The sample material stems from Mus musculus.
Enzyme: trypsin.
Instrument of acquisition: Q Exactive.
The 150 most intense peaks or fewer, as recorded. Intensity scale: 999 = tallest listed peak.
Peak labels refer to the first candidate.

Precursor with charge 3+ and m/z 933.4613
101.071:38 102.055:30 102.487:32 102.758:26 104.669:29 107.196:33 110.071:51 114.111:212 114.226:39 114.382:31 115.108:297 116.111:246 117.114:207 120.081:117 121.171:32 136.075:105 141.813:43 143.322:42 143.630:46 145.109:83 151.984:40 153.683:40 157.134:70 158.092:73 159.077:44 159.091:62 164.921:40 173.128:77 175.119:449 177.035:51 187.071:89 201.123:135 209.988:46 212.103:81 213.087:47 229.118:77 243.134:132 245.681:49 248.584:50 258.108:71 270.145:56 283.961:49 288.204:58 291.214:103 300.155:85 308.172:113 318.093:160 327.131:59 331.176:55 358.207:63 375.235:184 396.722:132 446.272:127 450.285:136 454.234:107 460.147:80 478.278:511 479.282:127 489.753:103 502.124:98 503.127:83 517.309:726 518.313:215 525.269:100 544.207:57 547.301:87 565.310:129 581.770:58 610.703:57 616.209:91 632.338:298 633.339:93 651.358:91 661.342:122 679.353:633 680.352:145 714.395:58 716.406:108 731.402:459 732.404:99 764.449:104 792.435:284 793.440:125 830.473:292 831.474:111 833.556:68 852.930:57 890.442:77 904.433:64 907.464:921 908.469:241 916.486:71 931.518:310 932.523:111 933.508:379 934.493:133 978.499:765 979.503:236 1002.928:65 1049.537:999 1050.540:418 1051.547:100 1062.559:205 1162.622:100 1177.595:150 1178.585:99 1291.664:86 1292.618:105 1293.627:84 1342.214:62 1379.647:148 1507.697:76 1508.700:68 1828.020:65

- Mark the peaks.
  175.119  y(1) +R
288.204  y(2) +L
375.235  y(3) +S
446.272  y(4) +A
517.309  y(5) +A
632.338  y(6) +D
731.402  y(7) +V
830.473  y(8) +V
931.518  y(9) +T
1062.559  y(10) +M
1177.595  y(11) +D
1292.618  y(12) +D
1379.647  y(13) +S
1507.697  y(15) +GA
308.172  b(1) +(+144.10)-Y
478.278  b(3) +GI
565.310  b(4) +S
679.353  b(5) +N
792.435  b(6) +L
907.464  b(7) +D
978.499  b(8) +A
1049.537  b(9) +A
1162.622  b(10) +I
1291.664  b(11) +E
158.092  y(1)-NH3
358.207  y(3)-NH3
547.301  b(4)-H2O
661.342  b(5)-H2O
890.442  b(7)-NH3
450.285  a(3)
651.358  a(5)
159.077  int AS
173.128  int IS-CO
187.071  int DA
201.123  int IS
229.118  int LD
243.134  int IE
258.108  int DAA
300.155  int LDA
318.093  int SDD
102.055  imm. E
136.075  imm. Y
145.109  cleaved tag
114.111  tag reporter
115.108  tag reporter
116.111  tag reporter
117.114  tag reporter
479.282  b(3) iso1
518.313  y(5) iso1
633.339  y(6) iso1
680.352  b(5) iso1
732.404  y(7) iso1
793.440  b(6) iso1
831.474  y(8) iso1
908.469  b(7) iso1
932.523  y(9) iso1
979.503  b(8) iso1
1050.540  b(9) iso1
1051.547  b(9) iso2
1293.627  y(12) iso1
1508.700  y(15) iso1

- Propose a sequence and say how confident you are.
  (+144.10)-YGISNLDAAIEGASDDMTVVDAASLR
ID confidence: 0.99

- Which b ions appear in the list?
  b1, b3, b4, b5, b6, b7, b8, b9, b10 and b11.